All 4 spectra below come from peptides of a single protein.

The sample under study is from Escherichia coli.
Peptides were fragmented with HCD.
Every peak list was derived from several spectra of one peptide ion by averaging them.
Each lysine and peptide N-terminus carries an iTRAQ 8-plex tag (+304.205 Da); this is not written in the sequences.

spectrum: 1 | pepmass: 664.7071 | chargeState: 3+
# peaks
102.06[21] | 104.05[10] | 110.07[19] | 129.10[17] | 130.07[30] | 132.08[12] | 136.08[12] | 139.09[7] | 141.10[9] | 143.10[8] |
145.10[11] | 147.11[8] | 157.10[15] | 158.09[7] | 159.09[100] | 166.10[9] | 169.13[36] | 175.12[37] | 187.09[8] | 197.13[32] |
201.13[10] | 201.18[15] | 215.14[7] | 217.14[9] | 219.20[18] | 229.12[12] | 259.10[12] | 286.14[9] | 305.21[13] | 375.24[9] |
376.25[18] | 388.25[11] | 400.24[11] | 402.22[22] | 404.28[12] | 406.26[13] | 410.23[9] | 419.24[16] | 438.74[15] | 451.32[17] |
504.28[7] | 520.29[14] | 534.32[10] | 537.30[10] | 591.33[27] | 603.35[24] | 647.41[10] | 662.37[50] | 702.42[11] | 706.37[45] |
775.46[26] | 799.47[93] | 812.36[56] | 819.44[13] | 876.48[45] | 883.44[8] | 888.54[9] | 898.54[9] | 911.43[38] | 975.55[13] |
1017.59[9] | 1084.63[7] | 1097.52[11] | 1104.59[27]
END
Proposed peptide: ATDNIGVELLAATPFR [high]
Fragment matches: 662.37 -> y6, 876.48 -> b6, 706.37 -> b4, 175.12 -> y1, 591.33 -> y5, 1104.59 -> b8, 775.46 -> y7, 402.22 -> y3-NH3, 102.06 -> imm E, 376.25 -> b1, 419.24 -> y3, 520.29 -> y4, 305.21 -> cleaved tag, 975.55 -> b7, 1017.59 -> y9, 888.54 -> y8, 286.14 -> internal-GVE, 158.09 -> y1-NH3

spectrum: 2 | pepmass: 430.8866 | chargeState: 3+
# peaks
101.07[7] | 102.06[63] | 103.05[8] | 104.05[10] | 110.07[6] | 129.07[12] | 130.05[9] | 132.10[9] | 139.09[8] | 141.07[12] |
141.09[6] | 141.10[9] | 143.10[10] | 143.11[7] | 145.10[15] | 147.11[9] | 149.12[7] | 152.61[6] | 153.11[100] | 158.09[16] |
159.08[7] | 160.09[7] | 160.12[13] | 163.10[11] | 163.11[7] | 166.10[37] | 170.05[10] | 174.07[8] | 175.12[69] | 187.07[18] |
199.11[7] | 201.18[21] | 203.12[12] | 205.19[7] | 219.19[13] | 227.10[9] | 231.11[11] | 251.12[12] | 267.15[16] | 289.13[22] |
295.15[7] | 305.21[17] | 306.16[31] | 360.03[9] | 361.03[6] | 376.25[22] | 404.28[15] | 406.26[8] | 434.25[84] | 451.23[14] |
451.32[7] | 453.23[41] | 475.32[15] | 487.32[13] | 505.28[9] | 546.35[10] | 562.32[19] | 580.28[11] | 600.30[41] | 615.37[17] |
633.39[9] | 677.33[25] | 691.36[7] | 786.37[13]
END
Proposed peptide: EAGEFFMR [high]
Fragment matches: 434.25 -> b1, 175.12 -> y1, 102.06 -> imm E, 453.23 -> y3, 600.30 -> y4, 306.16 -> y2, 289.13 -> y2-NH3, 562.32 -> b3, 305.21 -> cleaved tag, 158.09 -> y1-NH3, 786.37 -> y6, 104.05 -> imm M, 406.26 -> a1, 691.36 -> b4

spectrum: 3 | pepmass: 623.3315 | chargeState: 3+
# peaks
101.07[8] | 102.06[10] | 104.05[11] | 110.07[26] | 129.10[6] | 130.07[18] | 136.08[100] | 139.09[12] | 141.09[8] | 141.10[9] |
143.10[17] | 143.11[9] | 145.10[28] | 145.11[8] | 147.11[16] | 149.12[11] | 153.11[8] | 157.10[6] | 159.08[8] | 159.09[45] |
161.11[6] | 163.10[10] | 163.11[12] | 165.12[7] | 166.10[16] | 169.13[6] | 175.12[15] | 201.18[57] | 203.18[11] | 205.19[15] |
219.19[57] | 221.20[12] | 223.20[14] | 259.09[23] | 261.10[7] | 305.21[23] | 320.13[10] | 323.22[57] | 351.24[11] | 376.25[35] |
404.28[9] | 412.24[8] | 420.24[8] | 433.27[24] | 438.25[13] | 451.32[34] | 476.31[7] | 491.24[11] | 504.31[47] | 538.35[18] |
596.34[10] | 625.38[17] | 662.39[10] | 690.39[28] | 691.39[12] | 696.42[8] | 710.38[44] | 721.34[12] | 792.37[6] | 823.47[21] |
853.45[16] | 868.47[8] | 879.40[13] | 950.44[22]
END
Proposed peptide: AQWYFGDASSK [high]
Fragment matches: 136.08 -> imm Y, 504.31 -> b2, 159.09 -> imm W, 376.25 -> b1, 451.32 -> y1, 690.39 -> b3, 305.21 -> cleaved tag, 538.35 -> y2, 625.38 -> y3, 853.45 -> b4, 691.39 -> b3+i, 662.39 -> a3, 320.13 -> internal-FGD, 868.47 -> y6, 696.42 -> y4, 101.07 -> imm Q, 476.31 -> a2

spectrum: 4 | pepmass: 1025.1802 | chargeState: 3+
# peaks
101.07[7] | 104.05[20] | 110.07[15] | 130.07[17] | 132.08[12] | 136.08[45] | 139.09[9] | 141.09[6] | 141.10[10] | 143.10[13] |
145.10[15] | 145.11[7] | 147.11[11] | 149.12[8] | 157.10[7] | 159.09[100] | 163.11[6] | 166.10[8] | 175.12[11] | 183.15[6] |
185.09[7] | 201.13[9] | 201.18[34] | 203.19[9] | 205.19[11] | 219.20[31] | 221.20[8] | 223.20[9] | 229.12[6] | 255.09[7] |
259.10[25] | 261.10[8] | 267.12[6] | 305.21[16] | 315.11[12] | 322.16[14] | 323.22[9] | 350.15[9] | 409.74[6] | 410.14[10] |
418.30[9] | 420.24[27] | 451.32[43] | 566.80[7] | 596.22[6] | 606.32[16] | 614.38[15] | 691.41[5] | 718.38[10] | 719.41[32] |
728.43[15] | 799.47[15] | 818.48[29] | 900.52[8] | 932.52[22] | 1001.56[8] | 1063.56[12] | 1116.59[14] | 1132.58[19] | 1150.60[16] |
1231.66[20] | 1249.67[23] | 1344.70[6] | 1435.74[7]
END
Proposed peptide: DWLVNMSVWYMDIDTTANYK [high]
Fragment matches: 159.09 -> imm W, 136.08 -> imm Y, 451.32 -> y1, 719.41 -> b3, 818.48 -> b4, 420.24 -> b1, 1249.67 -> b8, 932.52 -> b5, 104.05 -> imm M, 1231.66 -> b8-H2O, 1132.58 -> b7-H2O, 606.32 -> b2, 305.21 -> cleaved tag, 1150.60 -> b7, 728.43 -> y3, 799.47 -> y4, 614.38 -> y2, 1116.59 -> y7, 322.16 -> internal-WY-CO, 1063.56 -> b6, 410.14 -> internal-YMD, 201.13 -> internal-DI-CO, 350.15 -> internal-WY, 900.52 -> y5, 1001.56 -> y6, 1435.74 -> b9, 229.12 -> internal-DI, 596.22 -> internal-WYMD, 1344.70 -> y9, 691.41 -> a3

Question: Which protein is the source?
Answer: Outer membrane protein W (ompW, P0A915).

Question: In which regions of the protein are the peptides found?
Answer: EAGEFFMR (23-30), ATDNIGVELLAATPFR (68-83), AQWYFGDASSK (106-116), DWLVNMSVWYMDIDTTANYK (168-187).

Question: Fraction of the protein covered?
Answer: Covered residues: 55/212 (26%).